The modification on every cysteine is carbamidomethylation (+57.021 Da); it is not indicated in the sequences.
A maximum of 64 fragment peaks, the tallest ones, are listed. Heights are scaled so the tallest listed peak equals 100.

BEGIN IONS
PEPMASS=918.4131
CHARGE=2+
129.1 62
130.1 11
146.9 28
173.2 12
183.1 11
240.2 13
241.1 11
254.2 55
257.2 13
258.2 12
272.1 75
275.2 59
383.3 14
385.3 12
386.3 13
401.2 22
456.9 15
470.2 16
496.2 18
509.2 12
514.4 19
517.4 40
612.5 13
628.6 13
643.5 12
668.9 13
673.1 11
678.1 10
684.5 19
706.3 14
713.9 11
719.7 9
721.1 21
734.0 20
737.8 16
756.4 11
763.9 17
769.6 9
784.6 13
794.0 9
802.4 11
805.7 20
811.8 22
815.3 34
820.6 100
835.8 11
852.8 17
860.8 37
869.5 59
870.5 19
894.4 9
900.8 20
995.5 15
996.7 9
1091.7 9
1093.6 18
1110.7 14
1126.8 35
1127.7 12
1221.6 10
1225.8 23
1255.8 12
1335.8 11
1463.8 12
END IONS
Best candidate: ISALENS[+79.9663]KNS[+79.9663]DLEKK - 99%
Chemical formula: C70H124N20O33P2
Mass error: +0.1 ppm
Explained intensity: 45%
Bonds covered: 7 of 14
Protein match: Serine/threonine-protein kinase tousled-like 2 (TLK2, Q86UE8)
Residues the ladder does not order: I1-A3, S7-D11, L12-E13
Identified fragments: b3 (272.1), y1-H2O (129.1), p-H3PO4^2+ (869.5), y2 (275.2), b3-H2O (254.2), y4 (517.4), y7-H3PO4 (815.3), y1 (146.9), y12-H3PO4^2+ (734.0), b5 (514.4), b5-H2O (496.2), y9-H3PO4 (1110.7), y2-H2O (257.2), y3-H2O (386.3), b6 (628.6), b13-H3PO4 (1463.8), b4 (385.3), a2 (173.2), b2-H2O (183.1), b11-H3PO4 (1221.6), y13-H3PO4^2+ (769.6)

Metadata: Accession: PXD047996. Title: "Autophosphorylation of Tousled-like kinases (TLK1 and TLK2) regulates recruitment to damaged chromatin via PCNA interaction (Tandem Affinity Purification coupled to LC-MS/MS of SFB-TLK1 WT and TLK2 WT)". Species of origin: Homo sapiens. Recorded for this sample: strain: HEK293T; material: cell lysate, soluble fraction; genotype: overexpression of SFB-tagged TLK2 wild type; treatment: bait SFB-TLK2; time: 24 hours after transfection; medium: DMEM with 10% fetal bovine serum; extract: tandem affinity purification (streptavidin, S-protein). Data acquired on Orbitrap Fusion. Fragments were measured at unit resolution, so match them within 0.5 m/z.